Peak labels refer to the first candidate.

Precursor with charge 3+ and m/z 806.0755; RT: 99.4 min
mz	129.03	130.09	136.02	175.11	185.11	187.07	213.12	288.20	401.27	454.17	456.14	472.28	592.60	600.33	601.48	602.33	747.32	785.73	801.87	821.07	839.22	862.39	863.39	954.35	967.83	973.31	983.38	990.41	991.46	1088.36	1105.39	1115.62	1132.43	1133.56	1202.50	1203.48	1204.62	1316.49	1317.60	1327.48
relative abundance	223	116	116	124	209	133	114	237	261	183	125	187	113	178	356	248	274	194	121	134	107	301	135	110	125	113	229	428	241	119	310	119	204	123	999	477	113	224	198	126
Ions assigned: 175.11 is y1 +R | 288.20 is y2 +L | 401.27 is y3 +L | 472.28 is y4 +A | 600.33 is y5 +Q | 747.32 is y6 +F | 862.39 is y7 +D | 990.41 is y8 +Q | 1105.39 is y9 +D | 1202.50 is y10 +P | 1316.49 is y11 +N | 185.11 is b2 +LA | 1088.36 is y9-NH3 | 821.07 is y15-H2O²⁺ | 983.38 is b11-H2O | 454.17 is b5-NH3 or y4-H2O | 863.39 is y7 iso1 | 991.46 is y8 iso1 | 1203.48 is y10 iso1 | 1317.60 is y11 iso1
Ranked matches:
1. LADGNVTSVGSVNPDQDFQALLR - 0.99
Elemental formula: C103H166N30O37; Theoretical neutral mass: 2415.2030 Da

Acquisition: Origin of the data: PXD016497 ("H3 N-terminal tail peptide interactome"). The biological source of the sample is Xenopus laevis. Sample conditions: material: egg extract; extract: biotinylated H3.3 N-terminal tail peptide pull-down, streptavidin beads. The enzyme used for digestion was trypsin. Acquisition details: instrument Orbitrap Fusion, fragmentation HCD. The fragment scans are low resolution (about ±0.5 m/z).